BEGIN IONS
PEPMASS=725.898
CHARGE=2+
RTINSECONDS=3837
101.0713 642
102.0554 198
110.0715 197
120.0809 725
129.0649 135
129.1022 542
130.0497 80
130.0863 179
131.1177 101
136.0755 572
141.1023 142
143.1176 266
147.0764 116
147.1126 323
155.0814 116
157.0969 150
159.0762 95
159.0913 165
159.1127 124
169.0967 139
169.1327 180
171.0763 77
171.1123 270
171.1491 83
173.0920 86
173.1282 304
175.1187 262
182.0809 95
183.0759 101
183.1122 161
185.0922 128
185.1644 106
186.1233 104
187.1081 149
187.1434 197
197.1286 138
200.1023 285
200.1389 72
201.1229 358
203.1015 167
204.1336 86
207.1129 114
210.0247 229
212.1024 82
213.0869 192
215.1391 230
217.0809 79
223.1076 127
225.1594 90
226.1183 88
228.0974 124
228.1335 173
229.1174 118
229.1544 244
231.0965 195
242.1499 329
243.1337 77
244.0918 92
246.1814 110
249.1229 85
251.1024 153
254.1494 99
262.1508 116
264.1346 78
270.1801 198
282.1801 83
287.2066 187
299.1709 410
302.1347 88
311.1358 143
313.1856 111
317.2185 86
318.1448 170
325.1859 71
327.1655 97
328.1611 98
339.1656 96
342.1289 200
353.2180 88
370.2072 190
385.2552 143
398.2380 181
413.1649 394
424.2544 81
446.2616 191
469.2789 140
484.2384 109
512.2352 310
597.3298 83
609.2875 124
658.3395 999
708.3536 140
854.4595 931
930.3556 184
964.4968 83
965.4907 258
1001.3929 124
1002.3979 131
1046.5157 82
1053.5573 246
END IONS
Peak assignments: 147.1126 (y1 +K) | 246.1814 (y2 +V) | 317.2185 (y3 +A) | 446.2616 (y4 +E) | 658.3395 (y6 +PD) | 854.4595 (y8 +PV) | 1053.5573 (y10 +AQ) | 157.0969 (b2 +VG) | 270.1801 (b3 +L) | 398.2380 (b4 +Q) | 469.2789 (b5 +A) | 597.3298 (b6 +Q) | 130.0863 (y1-NH3) | 229.1544 (y2-NH3) | 370.2072 (y7-H2O++) | 964.4968 (y9-H2O) | 965.4907 (y9-NH3) | 129.1022 (a2) | 299.1709 (int(GLQ)) | 313.1856 (int(LQA)) | 325.1859 (int(QPV)) | 328.1611 (int(QAQ)) | 342.1289 (int(PDE)) | 413.1649 (int(PDEA)) | 512.2352 (int(PDEAV)) | 609.2875 (int(PVPDEA)) | 101.0713 (imm. Q) | 102.0554 (imm. E)
Proposed peptide: VGLQAQPVPDEAVK, 99%
Modified residues: none | Molecular formula: C64H107N17O21 | Theoretical neutral mass: 1449.7827 Da | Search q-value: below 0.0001 | Protein's organism: Danio rerio

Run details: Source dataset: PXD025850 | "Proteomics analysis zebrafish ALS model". Sampled organism(s): Danio rerio. Experimental condition: material: whole larvae; time: 6 days post fertilization. The digest was prepared with trypsin. Acquired on Q Exactive.